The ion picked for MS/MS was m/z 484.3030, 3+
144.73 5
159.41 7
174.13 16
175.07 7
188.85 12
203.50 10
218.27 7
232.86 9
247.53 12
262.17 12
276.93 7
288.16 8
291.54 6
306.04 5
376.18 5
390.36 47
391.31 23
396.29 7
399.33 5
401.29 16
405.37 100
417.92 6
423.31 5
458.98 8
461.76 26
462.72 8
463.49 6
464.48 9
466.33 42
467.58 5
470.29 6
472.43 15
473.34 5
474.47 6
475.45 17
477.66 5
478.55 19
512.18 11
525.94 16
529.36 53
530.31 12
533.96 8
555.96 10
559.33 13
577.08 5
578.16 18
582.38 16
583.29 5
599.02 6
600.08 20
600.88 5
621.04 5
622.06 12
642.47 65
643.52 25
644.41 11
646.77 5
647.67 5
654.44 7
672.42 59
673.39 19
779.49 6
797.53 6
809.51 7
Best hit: (+229.16)-LESLHLQLIR
Confidence in the match: 0.99
PTMs: a TMT 6/10/11-plex tag on the N-terminus | Explained intensity: 57% | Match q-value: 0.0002 | Protein's organism: Homo sapiens | Residues the ladder does not order: L1-E2, I9-R10
Peak identities:
288.16: y2
401.29: y3
529.36: y4
642.47: y5
779.49: y6
390.36: y6 2+
472.43: b2
559.33: b3
672.42: b4
809.51: b5
405.37: b5 2+
461.76: b6 2+
525.94: b7 2+
582.38: b8 2+
654.44: b4-H2O
478.55: prec-H2O 3+
473.34: b2 isotope
530.31: y4 isotope
643.52: y5 isotope
673.39: b4 isotope

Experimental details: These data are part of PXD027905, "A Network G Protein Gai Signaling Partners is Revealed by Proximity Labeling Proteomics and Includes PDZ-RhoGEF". Sample source (organism): Homo sapiens. Digest: trypsin. Instrument used: Orbitrap Fusion. Fragmentation used: CID. Fragment m/z values are accurate only to about 0.5.